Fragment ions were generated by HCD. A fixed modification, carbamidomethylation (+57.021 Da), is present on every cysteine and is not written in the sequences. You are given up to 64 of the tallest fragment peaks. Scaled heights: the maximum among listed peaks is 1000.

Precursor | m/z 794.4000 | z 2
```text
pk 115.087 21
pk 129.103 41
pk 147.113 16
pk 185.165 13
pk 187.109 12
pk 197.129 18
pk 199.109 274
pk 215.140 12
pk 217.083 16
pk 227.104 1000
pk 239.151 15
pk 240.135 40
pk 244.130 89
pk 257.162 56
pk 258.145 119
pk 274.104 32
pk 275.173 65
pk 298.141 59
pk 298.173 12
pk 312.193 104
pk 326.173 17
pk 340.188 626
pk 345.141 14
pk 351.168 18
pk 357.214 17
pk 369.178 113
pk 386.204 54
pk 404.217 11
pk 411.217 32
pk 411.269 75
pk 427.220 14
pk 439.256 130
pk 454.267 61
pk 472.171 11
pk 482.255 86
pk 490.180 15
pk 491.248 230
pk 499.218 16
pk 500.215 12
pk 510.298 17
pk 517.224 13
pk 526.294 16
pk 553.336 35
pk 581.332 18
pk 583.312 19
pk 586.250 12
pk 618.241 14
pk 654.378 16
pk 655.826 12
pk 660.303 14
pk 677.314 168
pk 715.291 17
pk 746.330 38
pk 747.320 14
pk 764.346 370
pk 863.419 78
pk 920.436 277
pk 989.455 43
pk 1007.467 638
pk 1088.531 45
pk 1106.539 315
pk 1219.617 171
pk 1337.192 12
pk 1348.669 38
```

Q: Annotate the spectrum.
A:
- 147.11: y1 +K
- 275.17: y2 +Q
- 404.22: y3 +E
- 491.25: y4 +S
- 677.31: y6 +GE
- 764.35: y7 +S
- 863.42: y8 +V
- 920.44: y9 +G
- 1007.47: y10 +S
- 1106.54: y11 +V
- 1219.62: y12 +I
- 1348.67: y13 +E
- 240.14: b3 +AAP
- 369.18: b4 +E
- 581.33: b6 +IV
- 129.10: y1-H2O
- 257.16: y2-H2O
- 258.15: y2-NH3
- 386.20: y3-H2O
- 746.33: y7-H2O
- 747.32: y7-NH3
- 989.46: y10-H2O
- 1088.53: y11-H2O
- 351.17: b4-H2O
- 115.09: a2
- 553.34: a6
- 187.11: internal VS
- 199.11: internal PE-CO
- 217.08: internal ES
- 227.10: internal PE
- 244.13: internal VSG
- 274.10: internal SGE
- 298.14: internal APE
- 340.19: internal PEI
- 345.14: internal SEQ
- 357.21: internal IVSG
- 439.26: internal PEIV
- 583.31: internal PEIVSG

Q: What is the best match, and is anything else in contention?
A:
1. AAPEIVSGVSGESEQK | 99%